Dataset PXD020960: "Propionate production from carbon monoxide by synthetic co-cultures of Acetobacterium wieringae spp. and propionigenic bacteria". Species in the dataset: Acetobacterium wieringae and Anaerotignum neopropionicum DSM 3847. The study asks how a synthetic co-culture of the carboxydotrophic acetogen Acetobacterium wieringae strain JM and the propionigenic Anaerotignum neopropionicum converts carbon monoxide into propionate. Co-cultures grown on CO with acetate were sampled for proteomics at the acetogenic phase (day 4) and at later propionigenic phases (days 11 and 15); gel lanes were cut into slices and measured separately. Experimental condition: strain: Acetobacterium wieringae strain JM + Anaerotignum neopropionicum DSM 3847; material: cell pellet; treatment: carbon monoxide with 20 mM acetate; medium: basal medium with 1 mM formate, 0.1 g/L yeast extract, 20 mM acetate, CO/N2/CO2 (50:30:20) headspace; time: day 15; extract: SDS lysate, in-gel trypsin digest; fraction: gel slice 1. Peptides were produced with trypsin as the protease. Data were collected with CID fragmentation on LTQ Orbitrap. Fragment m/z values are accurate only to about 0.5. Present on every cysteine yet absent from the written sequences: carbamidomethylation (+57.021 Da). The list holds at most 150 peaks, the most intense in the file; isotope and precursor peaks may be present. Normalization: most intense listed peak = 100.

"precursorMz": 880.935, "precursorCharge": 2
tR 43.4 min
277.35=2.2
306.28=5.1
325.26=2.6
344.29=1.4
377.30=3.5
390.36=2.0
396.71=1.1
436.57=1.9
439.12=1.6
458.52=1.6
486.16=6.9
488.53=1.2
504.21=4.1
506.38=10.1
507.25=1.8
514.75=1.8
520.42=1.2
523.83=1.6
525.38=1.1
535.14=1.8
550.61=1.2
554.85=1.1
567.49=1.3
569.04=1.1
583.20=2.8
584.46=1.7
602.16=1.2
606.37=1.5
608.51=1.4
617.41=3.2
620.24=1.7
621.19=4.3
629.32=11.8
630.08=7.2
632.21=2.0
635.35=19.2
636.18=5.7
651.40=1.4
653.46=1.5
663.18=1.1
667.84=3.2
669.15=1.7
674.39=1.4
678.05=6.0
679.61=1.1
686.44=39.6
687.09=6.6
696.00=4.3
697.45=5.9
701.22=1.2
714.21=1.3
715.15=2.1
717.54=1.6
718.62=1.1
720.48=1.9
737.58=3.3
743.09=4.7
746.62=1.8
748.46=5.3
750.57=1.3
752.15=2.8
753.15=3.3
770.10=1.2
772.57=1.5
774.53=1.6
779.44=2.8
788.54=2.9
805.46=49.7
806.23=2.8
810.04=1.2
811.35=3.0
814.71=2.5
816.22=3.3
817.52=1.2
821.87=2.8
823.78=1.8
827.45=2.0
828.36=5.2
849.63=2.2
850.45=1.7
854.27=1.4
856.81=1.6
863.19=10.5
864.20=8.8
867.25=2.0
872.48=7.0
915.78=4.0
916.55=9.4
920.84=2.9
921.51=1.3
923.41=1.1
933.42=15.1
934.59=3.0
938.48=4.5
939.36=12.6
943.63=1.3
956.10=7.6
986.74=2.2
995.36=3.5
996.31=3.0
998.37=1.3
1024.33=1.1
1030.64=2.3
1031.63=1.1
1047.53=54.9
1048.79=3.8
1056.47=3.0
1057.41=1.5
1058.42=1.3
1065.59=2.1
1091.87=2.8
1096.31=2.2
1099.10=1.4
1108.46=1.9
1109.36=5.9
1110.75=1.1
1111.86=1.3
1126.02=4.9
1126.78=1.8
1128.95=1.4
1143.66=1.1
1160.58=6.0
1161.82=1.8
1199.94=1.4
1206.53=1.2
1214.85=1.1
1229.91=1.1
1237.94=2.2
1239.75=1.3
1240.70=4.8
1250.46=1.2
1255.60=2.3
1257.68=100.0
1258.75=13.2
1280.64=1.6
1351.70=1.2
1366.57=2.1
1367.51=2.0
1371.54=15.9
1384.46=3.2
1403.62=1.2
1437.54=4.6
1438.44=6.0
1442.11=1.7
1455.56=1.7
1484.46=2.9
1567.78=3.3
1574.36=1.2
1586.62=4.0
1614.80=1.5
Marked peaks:
m/z 306.28: y_2
m/z 377.30: y_3
m/z 390.36: b_3
m/z 504.21: b_4
m/z 506.38: y_4
m/z 507.25: y_4 isotope
m/z 629.32: y_11^2
m/z 635.35: y_5
m/z 636.18: y_5 isotope
m/z 686.44: y_12^2 or a_6
m/z 697.45: b_6-17
m/z 743.09: y_13^2
m/z 748.46: y_6
m/z 805.46: y_7
m/z 811.35: b_7-17
m/z 828.36: b_7
m/z 916.55: y_8-17
m/z 933.42: y_8
m/z 934.59: y_8 isotope
m/z 938.48: b_8-18
m/z 939.36: b_8-17
m/z 1047.53: y_9
m/z 1160.58: y_10
m/z 1240.70: y_11-17
m/z 1255.60: b_11
m/z 1257.68: y_11
m/z 1258.75: y_11 isotope
m/z 1371.54: y_12
Candidates:
1. EFINPINQGIEEAMR - 99%
Modifications: none
Elemental formula: C76H121N21O25S
Calculated monoisotopic mass: 1759.8563 Da
Intensity explained: 59%
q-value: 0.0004
Protein match: Elongation factor G (fusA_2, A0A1F2PEN7)
Protein's organism: Acetobacterium wieringae
Residues the ladder does not order: E1-F2, M14-R15